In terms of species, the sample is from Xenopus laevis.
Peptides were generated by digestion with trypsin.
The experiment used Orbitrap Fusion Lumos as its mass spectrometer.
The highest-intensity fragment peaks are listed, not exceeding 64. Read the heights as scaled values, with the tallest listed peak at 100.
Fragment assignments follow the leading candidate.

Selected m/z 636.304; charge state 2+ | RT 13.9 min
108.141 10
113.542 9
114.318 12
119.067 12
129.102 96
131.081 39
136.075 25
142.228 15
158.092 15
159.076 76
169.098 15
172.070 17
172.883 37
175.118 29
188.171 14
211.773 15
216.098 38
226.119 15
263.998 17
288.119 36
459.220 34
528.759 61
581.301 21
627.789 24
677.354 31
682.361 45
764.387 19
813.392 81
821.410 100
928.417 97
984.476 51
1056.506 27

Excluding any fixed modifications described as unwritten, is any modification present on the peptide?
No modifications to list.

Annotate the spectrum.
175.118 (y1), 581.301 (y5), 682.361 (y6), 813.392 (y7), 928.417 (y8), 1056.506 (y9), 528.759 (y9^2), 216.098 (b2), 459.220 (b4), 158.092 (y1-NH3), 627.789 (precursor-NH3^2), 131.081 (SA-CO internal), 159.076 (SA internal)

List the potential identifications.
TNKDMTFTSAR
How sure: firm, 99%

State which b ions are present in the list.
b2 and b4.

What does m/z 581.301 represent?
At m/z 581.301 the ion is y5, which denotes the last 5 residues (FTSAR), charge 1+.

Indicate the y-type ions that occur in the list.
y1, y5, y6, y7, y8 and y9.